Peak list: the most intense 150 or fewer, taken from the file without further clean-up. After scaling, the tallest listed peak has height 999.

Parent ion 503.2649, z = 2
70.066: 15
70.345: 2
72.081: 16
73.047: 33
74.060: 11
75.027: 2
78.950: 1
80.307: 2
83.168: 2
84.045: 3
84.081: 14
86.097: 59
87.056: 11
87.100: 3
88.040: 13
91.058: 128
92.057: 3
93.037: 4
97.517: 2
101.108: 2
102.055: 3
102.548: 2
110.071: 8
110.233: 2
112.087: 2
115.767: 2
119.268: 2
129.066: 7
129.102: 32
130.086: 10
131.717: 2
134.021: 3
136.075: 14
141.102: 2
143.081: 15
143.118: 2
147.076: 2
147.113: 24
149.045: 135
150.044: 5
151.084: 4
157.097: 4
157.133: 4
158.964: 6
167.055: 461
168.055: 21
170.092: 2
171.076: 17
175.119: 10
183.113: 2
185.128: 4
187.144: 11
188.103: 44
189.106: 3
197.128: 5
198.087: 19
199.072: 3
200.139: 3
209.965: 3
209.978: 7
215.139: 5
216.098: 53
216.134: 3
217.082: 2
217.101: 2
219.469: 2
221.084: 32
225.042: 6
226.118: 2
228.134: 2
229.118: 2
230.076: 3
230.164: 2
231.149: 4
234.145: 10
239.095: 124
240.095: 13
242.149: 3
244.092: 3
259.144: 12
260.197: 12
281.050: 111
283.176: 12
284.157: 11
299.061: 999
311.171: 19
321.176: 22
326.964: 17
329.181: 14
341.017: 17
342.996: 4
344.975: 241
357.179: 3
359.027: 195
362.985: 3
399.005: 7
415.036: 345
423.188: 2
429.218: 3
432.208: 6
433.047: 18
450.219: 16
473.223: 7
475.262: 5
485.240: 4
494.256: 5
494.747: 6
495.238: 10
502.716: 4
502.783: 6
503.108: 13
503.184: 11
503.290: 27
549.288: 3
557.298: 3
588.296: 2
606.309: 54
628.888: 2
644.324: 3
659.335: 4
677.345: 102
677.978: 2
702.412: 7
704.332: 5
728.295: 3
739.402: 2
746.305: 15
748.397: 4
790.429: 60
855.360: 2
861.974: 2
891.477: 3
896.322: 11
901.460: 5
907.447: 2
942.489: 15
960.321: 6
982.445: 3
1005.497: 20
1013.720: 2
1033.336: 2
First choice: NTLAGVESSK
Estimated probability: 0.90
Modified residues: none | Chemical formula: C41H72N12O17 | Calculated mass: 1004.5138 Da | Intensity explained: 16% | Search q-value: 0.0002 | Protein match: Translation initiation factor 2 subunit alpha (eIf-2a, A0A060HM31) | Observed mass: 1004.515 Da
Annotated peaks:
- immonium V, 72.081
- immonium T, 74.060
- immonium E-H2O, 84.045
- immonium K-NH3, 84.081
- immonium L/I, 86.097
- a1, 87.056
- immonium L/I M+1, 87.100
- immonium K, 101.108
- immonium E, 102.055
- y1-H2O, 129.102
- y1-NH3, 130.086
- y1, 147.113
- a2, 188.103
- a2 M+1, 189.106
- b2-H2O, 198.087
- b2-NH3, 199.072
- b2, 216.098
- y2-H2O, 216.134
- b2 M+1, 217.101
- y2, 234.145
- b3-H2O, 311.171
- y3, 321.176
- b3, 329.181
- y4-H2O, 432.208
- y4, 450.219
- parent-H2O++, 494.256
- parent-NH3++, 494.747
- y5, 549.288
- y6-H2O, 588.296
- y6, 606.309
- y7-H2O, 659.335
- y7, 677.345
- y8, 790.429
- y9, 891.477

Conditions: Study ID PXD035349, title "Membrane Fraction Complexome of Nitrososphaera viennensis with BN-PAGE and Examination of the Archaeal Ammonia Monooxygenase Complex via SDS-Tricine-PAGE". The analysed material came from Nitrososphaera viennensis EN76. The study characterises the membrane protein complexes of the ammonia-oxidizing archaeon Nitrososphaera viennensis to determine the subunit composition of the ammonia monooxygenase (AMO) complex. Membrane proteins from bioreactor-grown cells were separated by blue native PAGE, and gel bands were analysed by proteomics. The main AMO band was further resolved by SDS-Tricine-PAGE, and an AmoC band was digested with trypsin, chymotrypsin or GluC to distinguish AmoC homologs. The proteins had been digested by trypsin. MS/MS acquired on Q Exactive HF. Where isotope peaks gave a fragment's charge, it was converted to its singly charged m/z.